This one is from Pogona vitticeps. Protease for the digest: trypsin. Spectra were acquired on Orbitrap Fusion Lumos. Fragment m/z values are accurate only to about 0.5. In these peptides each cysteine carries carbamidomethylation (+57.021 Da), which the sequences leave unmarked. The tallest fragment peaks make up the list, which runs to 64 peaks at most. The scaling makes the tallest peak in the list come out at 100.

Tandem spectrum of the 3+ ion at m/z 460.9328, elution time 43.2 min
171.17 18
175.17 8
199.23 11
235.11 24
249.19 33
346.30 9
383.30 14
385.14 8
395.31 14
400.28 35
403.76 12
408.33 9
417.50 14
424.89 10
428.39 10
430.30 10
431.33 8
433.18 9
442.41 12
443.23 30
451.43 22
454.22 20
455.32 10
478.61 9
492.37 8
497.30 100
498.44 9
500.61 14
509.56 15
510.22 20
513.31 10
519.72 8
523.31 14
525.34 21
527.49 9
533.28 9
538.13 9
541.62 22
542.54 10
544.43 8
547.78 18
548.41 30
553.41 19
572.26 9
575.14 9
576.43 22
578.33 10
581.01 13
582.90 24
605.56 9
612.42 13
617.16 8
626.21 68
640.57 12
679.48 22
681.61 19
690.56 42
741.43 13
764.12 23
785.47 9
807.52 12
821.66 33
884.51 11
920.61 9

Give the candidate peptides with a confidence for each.
VKILSVEDPPQR
Reliability: 0.99

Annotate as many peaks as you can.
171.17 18 b(3)(2+)
175.17 8 y(1)
199.23 11 none
235.11 24 none
249.19 33 y(4)(2+)
346.30 9 none
383.30 14 none
385.14 8 none
395.31 14 none
400.28 35 y(3)
403.76 12 none
408.33 9 none
417.50 14 none
424.89 10 none
428.39 10 none
430.30 10 none
431.33 8 none
433.18 9 none
442.41 12 none
443.23 30 b(8)(2+)
451.43 22 none
454.22 20 b(4)
455.32 10 none
478.61 9 none
492.37 8 none
497.30 100 y(4)
498.44 9 y(4) iso1
500.61 14 none
509.56 15 none
510.22 20 none
513.31 10 none
519.72 8 none
523.31 14 none
525.34 21 none
527.49 9 none
533.28 9 none
538.13 9 none
541.62 22 none
542.54 10 none
544.43 8 none
547.78 18 none
548.41 30 none
553.41 19 none
572.26 9 none
575.14 9 none
576.43 22 none
578.33 10 none
581.01 13 none
582.90 24 none
605.56 9 none
612.42 13 y(5)
617.16 8 none
626.21 68 none
640.57 12 b(6)
679.48 22 none
681.61 19 none
690.56 42 none
741.43 13 y(6)
764.12 23 none
785.47 9 none
807.52 12 none
821.66 33 none
884.51 11 b(8)
920.61 9 none